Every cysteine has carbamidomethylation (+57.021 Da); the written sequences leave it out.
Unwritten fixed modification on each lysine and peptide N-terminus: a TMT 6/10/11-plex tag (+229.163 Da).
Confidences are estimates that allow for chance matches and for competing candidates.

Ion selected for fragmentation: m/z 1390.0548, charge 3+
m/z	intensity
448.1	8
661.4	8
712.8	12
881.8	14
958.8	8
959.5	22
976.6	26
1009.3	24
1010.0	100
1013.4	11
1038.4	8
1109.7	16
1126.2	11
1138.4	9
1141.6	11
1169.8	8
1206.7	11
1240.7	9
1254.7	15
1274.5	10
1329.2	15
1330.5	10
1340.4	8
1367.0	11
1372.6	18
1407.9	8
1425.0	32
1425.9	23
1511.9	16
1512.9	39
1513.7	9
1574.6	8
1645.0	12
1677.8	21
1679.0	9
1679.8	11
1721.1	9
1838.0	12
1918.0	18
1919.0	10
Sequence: TNGFTYVELGLSPDLLSITPAAGPQDAATGVTLSGSNFR with an M+1 precursor [high]
PTMs: only the fixed ones
Calculated monoisotopic mass: 4166.1375 Da
Cleavages seen: 10 of 38
Organism: Paratrimastix pyriformis
Neutral mass: 4167.143 Da (M+1 peak)
Order not fixed by the main ion series: T1-E8, G10-L11, P13-L16, S17-T19, P20-A22, P24-A28, T29-V31, T32-R39
Fragment annotation:
881.8	y8
958.8	y20(2+)
1109.7	y23(2+)
1126.2	b19(2+)
1138.4	y11
1141.6	b8
1254.7	b9
1274.5	b23(2+)
1372.6	y28(2+)
1407.9	b11-NH3
1425.0	b11
1425.9	b11 13C
1511.9	b12
1677.8	y17

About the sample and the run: The sample is from Paratrimastix pyriformis. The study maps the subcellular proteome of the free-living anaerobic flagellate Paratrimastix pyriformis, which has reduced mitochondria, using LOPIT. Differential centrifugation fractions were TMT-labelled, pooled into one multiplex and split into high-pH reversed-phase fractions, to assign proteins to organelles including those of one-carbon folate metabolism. Conditions of this sample: material: cells; tmt channels: differential centrifugation subcellular fractions (LOPIT). Proteolytic enzyme: trypsin. The fragmentation method was CID, and the measurements were made on Orbitrap Fusion. MS2 resolution: low (0.5 m/z tolerance).